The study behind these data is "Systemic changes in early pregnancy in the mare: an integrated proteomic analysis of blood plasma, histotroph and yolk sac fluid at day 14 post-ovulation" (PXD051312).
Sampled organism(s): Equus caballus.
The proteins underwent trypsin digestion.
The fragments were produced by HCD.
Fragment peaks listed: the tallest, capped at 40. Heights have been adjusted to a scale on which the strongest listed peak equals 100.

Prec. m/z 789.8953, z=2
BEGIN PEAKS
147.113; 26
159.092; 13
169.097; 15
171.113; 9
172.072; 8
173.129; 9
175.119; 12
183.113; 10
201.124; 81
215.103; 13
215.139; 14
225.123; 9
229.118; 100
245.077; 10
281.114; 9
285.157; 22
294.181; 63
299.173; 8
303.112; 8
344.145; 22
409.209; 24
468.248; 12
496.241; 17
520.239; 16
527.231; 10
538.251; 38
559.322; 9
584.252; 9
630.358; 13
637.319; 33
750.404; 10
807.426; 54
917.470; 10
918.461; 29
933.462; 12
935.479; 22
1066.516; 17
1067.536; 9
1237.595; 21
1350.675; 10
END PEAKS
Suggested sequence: VELGNMQGLVEDFK 99%
PTMs: none; Molecular formula: C69H111N17O23S; Error: +0.1 ppm; Share of listed intensity explained: 80%; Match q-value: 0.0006; Protein match: Keratin, type II cytoskeletal 8 (KRT8, A0A5F5PVN6); Protein's organism: Equus caballus; Specificity: one end was not made by the enzyme
Fragment ions:
147.113: y1
294.181: y2
409.209: y3
538.251: y4
637.319: y5
750.404: y6
807.426: y7
935.479: y8
468.248: y8(2+)
1066.516: y9
1237.595: y11
1350.675: y12
229.118: b2
520.239: y4-H2O
917.470: y8-H2O
918.461: y8-NH3
496.241: b5-NH3
201.124: a2
171.113: internal-LG
172.072: internal-GN
245.077: internal-ED
285.157: internal-LGN
299.173: internal-QGL
303.112: internal-GNM
344.145: internal-VED